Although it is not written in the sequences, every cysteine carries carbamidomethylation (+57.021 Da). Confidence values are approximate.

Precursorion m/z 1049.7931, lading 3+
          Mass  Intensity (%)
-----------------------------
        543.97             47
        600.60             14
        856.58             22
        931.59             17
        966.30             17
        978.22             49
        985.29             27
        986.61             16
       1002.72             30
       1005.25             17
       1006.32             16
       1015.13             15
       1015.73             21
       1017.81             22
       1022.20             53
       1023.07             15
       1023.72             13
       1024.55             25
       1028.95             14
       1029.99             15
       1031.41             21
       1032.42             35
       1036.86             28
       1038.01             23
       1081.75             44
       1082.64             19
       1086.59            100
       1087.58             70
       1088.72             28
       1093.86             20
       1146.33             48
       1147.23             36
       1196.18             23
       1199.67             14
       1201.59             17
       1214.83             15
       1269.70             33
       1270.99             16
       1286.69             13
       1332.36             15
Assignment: not identified
Measured neutral mass: 3146.357 Da

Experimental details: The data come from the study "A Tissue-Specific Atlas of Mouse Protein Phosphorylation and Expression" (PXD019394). Organism(s): Mus musculus. Digested with trypsin. The instrument in this experiment was LTQ Orbitrap; ions were fragmented by CID. The fragment scans are low resolution (about ±0.5 m/z).